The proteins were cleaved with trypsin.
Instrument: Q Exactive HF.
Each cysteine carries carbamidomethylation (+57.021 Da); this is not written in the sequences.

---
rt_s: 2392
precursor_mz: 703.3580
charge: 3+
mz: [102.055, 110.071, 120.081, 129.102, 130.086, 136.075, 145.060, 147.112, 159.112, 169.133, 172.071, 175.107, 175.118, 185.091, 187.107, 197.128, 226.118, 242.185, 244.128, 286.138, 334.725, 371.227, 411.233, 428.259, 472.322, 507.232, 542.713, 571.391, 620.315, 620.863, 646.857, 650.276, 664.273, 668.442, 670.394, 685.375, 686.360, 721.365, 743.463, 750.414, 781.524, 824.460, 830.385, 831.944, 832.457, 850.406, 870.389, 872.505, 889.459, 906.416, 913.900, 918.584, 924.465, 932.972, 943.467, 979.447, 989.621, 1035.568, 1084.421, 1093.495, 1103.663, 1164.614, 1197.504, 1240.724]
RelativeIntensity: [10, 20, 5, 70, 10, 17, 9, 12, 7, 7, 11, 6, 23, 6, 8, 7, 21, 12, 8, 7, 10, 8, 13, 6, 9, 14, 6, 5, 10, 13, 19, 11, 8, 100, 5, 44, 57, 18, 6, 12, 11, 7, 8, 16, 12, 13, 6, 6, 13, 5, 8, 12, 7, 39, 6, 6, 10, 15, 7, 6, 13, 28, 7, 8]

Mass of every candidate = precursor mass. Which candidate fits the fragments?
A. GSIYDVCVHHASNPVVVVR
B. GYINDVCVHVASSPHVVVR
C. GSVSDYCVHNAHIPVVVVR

C, that is, GSVSDYCVHNAHIPVVVVR. Matched b and y ions: 6 for A, 2 for B and 19 for C.

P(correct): 90%
Marked peaks:
| m/z | ion |
|---|---|
| 110.071 | imm(H) |
| 136.075 | imm(Y) |
| 145.060 | b2 |
| 159.112 | int. SV-CO |
| 169.133 | int. PV-CO |
| 175.118 | y1 |
| 187.107 | int. SV |
| 197.128 | int. PV |
| 226.118 | b3-H2O |
| 244.128 | b3 |
| 334.725 | y6 2+ |
| 472.322 | y4 |
| 571.391 | y5 |
| 620.863 | y11 2+ |
| 664.273 | b12 2+ |
| 668.442 | y6 |
| 670.394 | y12 2+ |
| 750.414 | y13 2+ |
| 781.524 | y7 |
| 831.944 | y14 2+ |
| 889.459 | y15 2+ |
| 918.584 | y8 |
| 924.465 | y16-NH3 2+ |
| 932.972 | y16 2+ |
| 989.621 | y9 |
| 1103.663 | y10 |
| 1240.724 | y11 |